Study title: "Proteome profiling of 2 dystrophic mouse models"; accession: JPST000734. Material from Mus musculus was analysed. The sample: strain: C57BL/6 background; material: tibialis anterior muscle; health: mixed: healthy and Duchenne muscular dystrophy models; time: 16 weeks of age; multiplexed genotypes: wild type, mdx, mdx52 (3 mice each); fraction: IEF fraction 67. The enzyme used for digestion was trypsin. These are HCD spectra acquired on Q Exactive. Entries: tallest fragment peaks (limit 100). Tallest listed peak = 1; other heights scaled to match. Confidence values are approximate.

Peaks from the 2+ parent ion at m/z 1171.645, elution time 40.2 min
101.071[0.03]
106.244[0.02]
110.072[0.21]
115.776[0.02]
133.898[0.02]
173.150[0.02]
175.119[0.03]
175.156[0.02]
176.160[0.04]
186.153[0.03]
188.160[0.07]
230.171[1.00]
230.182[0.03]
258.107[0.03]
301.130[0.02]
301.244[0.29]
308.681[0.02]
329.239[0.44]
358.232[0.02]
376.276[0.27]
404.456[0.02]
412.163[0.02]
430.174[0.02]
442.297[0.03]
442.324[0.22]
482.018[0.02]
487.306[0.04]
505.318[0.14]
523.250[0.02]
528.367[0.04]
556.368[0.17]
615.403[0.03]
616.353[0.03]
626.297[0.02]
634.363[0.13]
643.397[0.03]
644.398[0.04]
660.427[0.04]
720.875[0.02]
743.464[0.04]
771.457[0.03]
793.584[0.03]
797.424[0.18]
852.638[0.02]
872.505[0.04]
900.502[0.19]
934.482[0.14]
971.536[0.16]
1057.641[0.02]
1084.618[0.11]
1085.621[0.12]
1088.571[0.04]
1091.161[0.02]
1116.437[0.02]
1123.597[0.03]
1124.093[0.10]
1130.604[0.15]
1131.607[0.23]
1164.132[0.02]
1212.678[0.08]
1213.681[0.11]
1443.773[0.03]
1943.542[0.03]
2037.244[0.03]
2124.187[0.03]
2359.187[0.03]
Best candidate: (tmt)-VLNSQEALQPVHYEEK(tmt) [firm]
Modifications: a TMT 6/10/11-plex tag on the N-terminus and a TMT 6/10/11-plex tag on K16 | Elemental formula: C99[13C]8H170N24[15N]2O32 | Matched intensity: 79% | Cleavages seen: 14 of 15 | Protein: Amine oxidase [flavin-containing] B (Maob, Q8BW75) | Protein positions: 371-386
Fragment assignments:
* 230.17 = cleaved tag
* 329.24 = b1
* 301.24 = a1
* 376.28 = y1
* 442.32 = b2
* 110.07 = imm H
* 900.50 = b6
* 797.42 = y4
* 556.37 = b3
* 971.54 = b7
* 1130.60 = y7
* 505.32 = y2
* 934.48 = y5
* 634.36 = y3
* 1085.62 = b8 13C
* 1213.68 = b9 13C
* 1084.62 = b8
* 1212.68 = b9
* 872.51 = a6
* 528.37 = a3
* 487.31 = y2-H2O
* 743.46 = a5
* 771.46 = b5
* 643.40 = b4
* 615.40 = a4
* 616.35 = y3-H2O
* 258.11 = internal QE
* 101.07 = imm Q
* 412.16 = internal HYE-H2O
* 301.13 = internal HY
* 626.30 = internal PVHYE
* 430.17 = internal HYE